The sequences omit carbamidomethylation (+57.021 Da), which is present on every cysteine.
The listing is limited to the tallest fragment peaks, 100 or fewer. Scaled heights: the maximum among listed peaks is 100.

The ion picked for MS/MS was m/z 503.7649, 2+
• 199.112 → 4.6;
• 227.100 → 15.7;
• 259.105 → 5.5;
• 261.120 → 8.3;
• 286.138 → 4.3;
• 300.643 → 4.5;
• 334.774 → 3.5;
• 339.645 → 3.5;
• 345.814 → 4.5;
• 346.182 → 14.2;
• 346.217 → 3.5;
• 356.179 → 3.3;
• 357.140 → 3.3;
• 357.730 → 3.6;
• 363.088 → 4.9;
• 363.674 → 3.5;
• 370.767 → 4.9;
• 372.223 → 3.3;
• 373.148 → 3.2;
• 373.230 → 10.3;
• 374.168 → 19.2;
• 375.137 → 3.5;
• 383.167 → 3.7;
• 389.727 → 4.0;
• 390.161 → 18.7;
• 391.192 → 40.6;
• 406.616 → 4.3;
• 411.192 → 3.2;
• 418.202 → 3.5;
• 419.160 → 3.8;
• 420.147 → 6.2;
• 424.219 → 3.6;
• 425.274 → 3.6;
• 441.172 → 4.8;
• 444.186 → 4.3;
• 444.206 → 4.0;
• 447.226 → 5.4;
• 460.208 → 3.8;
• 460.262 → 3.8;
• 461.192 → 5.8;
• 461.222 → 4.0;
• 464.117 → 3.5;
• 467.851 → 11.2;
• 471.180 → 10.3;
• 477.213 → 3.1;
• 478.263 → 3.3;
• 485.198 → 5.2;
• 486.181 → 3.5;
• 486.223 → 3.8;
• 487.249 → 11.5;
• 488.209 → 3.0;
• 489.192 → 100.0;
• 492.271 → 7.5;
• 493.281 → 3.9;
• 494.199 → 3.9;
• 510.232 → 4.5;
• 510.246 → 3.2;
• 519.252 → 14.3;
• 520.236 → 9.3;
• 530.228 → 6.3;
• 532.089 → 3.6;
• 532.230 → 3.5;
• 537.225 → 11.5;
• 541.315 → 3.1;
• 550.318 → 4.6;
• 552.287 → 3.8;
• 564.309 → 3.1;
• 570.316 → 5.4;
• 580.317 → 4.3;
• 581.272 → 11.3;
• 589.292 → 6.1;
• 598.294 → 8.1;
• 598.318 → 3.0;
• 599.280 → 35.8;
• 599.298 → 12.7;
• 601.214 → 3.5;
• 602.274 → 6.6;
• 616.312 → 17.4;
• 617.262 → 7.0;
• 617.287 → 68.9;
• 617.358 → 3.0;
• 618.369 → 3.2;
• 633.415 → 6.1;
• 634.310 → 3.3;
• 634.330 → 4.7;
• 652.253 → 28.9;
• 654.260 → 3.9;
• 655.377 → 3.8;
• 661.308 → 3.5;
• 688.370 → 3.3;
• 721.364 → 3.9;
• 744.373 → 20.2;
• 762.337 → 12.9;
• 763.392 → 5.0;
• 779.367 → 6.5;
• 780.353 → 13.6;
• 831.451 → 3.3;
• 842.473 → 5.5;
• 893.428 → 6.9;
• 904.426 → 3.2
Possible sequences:
1. ILKDEM[+15.9949]NK (confidence 90%)
Modifications: oxidation on M6; Elemental formula: C42H75N11O15S; Calculated mass: 1005.5165 Da; Precursor error: -1.2 ppm; Explained intensity: 9%; Cleavages seen: 4 of 7; Protein: Outer dense fiber protein 2 (ODF2, Q2T9U2); Residues: 573-580; Organism: Bos taurus; Stretches of unproven order: E5-K8
Peaks accounted for:
652.25  y5
780.35  y6
762.34  y6-H2O
537.23  y4
893.43  y7
447.23  y7 2+

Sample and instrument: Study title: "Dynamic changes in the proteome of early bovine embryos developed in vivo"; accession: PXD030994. The sample material stems from Bos taurus. Sample conditions: strain: Holstein (donor dams); material: pooled embryos; setting: developed in vivo; time: blastocyst. The digestion used trypsin. Instrument for these spectra: timsTOF Pro.